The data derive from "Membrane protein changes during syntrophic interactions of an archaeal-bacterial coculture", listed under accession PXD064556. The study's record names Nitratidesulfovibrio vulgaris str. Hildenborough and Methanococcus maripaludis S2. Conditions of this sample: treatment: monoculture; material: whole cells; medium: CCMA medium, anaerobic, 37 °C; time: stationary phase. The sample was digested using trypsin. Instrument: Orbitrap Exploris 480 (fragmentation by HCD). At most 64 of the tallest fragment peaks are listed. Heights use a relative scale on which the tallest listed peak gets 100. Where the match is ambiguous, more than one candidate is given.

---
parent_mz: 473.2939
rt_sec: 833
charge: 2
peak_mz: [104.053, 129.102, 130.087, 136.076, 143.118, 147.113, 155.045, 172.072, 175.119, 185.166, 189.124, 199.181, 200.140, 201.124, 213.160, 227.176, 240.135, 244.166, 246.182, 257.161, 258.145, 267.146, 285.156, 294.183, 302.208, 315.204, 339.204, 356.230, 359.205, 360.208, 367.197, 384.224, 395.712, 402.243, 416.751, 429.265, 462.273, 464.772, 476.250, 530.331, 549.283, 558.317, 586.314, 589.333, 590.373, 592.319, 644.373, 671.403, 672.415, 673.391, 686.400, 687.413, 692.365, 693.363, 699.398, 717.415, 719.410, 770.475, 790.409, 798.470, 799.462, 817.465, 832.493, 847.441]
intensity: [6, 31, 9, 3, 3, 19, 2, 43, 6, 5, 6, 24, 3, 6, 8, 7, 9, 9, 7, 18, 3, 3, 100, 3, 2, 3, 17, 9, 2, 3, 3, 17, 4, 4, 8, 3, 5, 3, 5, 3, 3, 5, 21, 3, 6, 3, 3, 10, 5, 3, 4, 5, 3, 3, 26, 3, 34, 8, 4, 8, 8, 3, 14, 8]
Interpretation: IIEKFAPK (low, 50%); alternatively LIEKFAPK (low, 50%)
Measured neutral mass: 944.573 Da
Interpreted peaks, taking the likeliest candidate:
129.102 y1-H2O
130.087 y1-NH3
147.113 y1
199.181 a2
227.176 b2
244.166 y2
315.204 y3
360.208 y6++
416.751 y7++
462.273 y4
476.250 int EKFA
590.373 y5
719.410 y6
832.493 y7